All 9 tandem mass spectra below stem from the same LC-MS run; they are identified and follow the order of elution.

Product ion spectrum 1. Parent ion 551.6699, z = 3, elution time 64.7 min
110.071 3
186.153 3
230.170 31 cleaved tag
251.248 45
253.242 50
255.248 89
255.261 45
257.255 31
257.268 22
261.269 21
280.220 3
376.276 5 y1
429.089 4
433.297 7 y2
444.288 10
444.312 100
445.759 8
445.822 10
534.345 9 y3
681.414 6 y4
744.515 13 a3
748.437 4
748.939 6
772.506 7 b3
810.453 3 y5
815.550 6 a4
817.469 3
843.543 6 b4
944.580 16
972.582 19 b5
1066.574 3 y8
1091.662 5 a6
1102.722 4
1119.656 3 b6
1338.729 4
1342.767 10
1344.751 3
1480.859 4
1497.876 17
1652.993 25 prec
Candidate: (tmt)-K(tmt)GQAEFTGK(tmt), fairly confident, 90%
Molecular formula: C66[13C]12H128N15[15N]3O20; Order not shown by the fragments: G2-Q3

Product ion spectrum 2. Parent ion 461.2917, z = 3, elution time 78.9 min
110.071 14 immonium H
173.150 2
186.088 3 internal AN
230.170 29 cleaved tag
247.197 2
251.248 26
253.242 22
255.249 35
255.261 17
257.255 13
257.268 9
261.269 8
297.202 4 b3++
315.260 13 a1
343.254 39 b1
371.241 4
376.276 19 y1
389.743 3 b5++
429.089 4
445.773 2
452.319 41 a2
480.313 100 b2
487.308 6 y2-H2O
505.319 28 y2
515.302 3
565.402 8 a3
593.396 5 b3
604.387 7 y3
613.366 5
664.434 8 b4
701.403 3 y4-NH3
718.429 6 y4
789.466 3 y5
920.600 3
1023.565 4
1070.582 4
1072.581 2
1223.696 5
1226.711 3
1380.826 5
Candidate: (tmt)-LHIANVEK(tmt), confident, 99%
Molecular formula: C57[13C]8H110N14[15N]2O16; Species: Cyprinodon variegatus; Order not shown by the fragments: none

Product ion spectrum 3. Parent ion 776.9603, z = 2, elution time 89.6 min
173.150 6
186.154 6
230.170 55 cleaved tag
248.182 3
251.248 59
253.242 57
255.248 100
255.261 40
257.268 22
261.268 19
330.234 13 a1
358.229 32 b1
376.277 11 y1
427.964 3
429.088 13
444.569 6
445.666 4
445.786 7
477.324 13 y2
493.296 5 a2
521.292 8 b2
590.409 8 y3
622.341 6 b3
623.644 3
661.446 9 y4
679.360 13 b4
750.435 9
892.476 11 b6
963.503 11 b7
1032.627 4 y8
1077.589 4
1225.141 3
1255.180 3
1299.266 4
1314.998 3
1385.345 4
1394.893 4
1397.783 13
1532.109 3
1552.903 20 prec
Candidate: (tmt)-QYTGVNAITK(tmt), confident, 99%
Molecular formula: C64[13C]8H119N15[15N]2O20; Species: Cyprinodon variegatus; Order not shown by the fragments: V5-N6

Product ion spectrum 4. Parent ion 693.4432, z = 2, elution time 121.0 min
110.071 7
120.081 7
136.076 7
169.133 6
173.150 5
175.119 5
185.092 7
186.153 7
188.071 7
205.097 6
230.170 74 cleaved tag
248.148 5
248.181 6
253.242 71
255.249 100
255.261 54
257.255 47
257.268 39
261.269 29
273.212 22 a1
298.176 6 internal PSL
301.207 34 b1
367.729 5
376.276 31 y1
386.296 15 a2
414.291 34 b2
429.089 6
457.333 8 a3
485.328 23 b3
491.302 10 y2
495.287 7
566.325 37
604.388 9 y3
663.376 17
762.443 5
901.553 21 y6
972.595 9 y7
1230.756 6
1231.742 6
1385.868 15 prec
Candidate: (tmt)-ALAPSLLDK(tmt), confident, 99%
Molecular formula: C58[13C]8H114N12[15N]2O17; Species: Cyprinodon variegatus; Order not shown by the fragments: P4-L6

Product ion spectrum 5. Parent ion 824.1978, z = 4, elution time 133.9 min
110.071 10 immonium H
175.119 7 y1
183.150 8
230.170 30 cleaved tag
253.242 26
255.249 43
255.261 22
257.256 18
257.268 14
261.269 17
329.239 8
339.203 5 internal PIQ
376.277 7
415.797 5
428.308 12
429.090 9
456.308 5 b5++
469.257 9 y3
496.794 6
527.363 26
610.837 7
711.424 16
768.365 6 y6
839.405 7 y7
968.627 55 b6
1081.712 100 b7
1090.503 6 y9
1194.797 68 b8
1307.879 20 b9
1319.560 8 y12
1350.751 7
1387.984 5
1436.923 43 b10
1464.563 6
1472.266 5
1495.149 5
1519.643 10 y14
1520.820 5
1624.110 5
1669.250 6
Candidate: (tmt)-GK(tmt)PVAGIIIEPIQAEGGDNHASPDFFR, confident, 99%
Molecular formula: C143[13C]8H235N37[15N]2O43; Order not shown by the fragments: G1-A5, P11-Q13, A14-E15, G16-D18, N19-H20, S22-D24

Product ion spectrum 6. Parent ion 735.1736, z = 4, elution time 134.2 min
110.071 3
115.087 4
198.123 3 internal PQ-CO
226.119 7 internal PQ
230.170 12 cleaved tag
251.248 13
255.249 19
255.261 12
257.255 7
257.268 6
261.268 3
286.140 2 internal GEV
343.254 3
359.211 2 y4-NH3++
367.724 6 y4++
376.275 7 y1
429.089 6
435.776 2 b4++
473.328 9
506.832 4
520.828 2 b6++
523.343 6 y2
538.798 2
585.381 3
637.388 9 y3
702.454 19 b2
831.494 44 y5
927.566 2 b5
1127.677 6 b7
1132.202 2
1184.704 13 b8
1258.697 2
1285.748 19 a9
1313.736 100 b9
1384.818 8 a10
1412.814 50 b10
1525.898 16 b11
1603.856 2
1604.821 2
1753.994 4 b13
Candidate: (tmt)-K(tmt)DPAGLSGEVLIDGAPQPPNFK(tmt), confident, 99%
Molecular formula: C125[13C]12H220N29[15N]3O38; Species: Cyprinodon variegatus; Order not shown by the fragments: K1-D2, P3-A4, I12-D13, G14-Q17

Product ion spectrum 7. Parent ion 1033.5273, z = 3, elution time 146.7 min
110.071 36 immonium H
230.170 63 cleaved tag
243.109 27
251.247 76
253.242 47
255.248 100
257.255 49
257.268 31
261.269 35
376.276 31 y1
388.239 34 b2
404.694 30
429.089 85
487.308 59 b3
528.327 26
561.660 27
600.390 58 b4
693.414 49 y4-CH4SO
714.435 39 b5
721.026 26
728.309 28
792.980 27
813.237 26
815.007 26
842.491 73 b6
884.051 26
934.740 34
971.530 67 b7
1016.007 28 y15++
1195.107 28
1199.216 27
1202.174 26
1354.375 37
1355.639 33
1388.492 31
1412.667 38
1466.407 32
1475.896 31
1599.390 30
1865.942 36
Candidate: (tmt)-SAVLNQEPFTHNDGVFELNFM(ox)SK(tmt), fairly confident, 90%
Molecular formula: C133[13C]8H214N32[15N]2O42S; Order not shown by the fragments: S1-A2, F9-S22

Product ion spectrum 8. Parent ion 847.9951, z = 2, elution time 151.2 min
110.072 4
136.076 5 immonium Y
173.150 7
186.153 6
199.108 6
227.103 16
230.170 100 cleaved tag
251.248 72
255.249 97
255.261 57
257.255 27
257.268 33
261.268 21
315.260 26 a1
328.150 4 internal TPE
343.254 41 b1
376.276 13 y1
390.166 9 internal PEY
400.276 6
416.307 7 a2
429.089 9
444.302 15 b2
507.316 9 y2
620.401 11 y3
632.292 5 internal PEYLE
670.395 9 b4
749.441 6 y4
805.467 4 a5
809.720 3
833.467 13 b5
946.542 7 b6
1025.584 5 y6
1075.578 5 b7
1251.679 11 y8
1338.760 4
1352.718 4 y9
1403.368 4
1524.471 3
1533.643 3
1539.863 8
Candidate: (tmt)-LTPEYLELMK(tmt), confident, 99%
Molecular formula: C73[13C]8H133N13[15N]2O21S; Species: Cyprinodon variegatus; Order not shown by the fragments: P3-E4

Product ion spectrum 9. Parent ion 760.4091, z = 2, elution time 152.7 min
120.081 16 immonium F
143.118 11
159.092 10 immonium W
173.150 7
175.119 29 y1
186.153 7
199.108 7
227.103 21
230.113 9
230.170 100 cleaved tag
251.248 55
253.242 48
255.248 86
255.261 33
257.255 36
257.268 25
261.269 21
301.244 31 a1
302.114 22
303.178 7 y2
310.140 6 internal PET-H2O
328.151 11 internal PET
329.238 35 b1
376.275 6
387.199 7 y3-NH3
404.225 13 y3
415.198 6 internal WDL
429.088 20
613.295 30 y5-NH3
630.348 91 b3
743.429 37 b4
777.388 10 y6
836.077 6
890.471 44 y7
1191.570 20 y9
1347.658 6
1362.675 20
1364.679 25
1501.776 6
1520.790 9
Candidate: (tmt)-VWDLFPETQR, confident, 99%
Molecular formula: C68[13C]4H107N16[15N]O19; Species: Cyprinodon variegatus; Order not shown by the fragments: W2-D3, F5-E7

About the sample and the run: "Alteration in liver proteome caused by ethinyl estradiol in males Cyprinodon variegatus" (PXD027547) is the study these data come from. The material is from Cyprinodon variegatus. Liver proteins extracted in urea/thiourea/CHAPS by sonication, acetone precipitated, trypsin digested, TMT10-plex labelled, pooled, high-pH reversed-phase fractionated into 8 fractions; nanoLC (EASY-nLC) ESI-MS/MS on LTQ Orbitrap Elite. Cleaved with trypsin. MS instrument: LTQ Orbitrap Elite.